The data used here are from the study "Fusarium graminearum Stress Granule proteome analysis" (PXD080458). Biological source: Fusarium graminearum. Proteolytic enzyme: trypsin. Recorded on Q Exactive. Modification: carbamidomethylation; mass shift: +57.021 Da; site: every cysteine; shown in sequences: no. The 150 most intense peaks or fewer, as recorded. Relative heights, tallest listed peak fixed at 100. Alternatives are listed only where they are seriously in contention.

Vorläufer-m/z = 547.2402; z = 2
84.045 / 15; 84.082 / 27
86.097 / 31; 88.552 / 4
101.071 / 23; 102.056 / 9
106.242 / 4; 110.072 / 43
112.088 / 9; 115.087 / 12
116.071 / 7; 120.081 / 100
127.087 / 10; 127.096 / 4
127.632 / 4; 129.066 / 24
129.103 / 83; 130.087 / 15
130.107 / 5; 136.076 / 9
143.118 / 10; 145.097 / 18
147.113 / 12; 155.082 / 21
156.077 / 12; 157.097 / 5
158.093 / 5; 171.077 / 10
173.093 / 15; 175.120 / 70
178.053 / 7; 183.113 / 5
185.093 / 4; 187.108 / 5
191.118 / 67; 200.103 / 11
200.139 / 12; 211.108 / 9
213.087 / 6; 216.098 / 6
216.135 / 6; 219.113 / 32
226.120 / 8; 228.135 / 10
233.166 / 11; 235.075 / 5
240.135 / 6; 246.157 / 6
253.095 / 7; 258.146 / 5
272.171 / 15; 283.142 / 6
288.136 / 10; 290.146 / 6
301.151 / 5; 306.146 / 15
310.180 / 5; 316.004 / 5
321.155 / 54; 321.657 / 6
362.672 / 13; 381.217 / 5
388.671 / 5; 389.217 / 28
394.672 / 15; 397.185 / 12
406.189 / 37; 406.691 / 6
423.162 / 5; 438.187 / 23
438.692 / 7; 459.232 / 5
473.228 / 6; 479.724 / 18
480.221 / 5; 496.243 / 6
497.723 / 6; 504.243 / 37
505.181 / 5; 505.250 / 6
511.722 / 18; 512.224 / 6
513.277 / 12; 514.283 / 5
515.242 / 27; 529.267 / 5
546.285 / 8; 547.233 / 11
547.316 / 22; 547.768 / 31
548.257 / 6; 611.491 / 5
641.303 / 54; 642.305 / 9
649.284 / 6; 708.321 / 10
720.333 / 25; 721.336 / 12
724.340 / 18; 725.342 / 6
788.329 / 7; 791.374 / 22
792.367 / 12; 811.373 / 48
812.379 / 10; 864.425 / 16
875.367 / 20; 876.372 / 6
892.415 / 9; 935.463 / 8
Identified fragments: 120.08 imm F, 175.12 y1, 191.12 a2, 641.30 y5, 321.16 y5(2+), 811.37 y7-64, 110.07 imm H, 406.19 y7-64(2+), 504.24 y4, 219.11 b2, 389.22 y3, 515.24 precursor-64(2+), 438.19 y7(2+), 875.37 y7, 724.34 y6-64, 479.72 y8-64(2+), 511.72 y8(2+), 394.67 y6(2+), 306.15 b3, 362.67 y6-64(2+), 812.38 y7-64+i, 288.14 b3-18, 112.09 imm R-17, 642.31 y5+i, 438.69 y7(2+)+i, 406.69 y7-64(2+)+i, 505.25 y4+i, 725.34 y6-64+i, 876.37 y7+i, 290.15 y2, 512.22 y8(2+)+i, 321.66 y5(2+)+i, 480.22 y8-64(2+)+i, 158.09 y1-17
Peptide call: AFSM(ox)HDVDR (confidence 99%)
Modifications: oxidation on M4
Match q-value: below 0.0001
Taxon: Gibberella zeae
Neutral mass: 1092.466 Da
Stretches of unproven order: none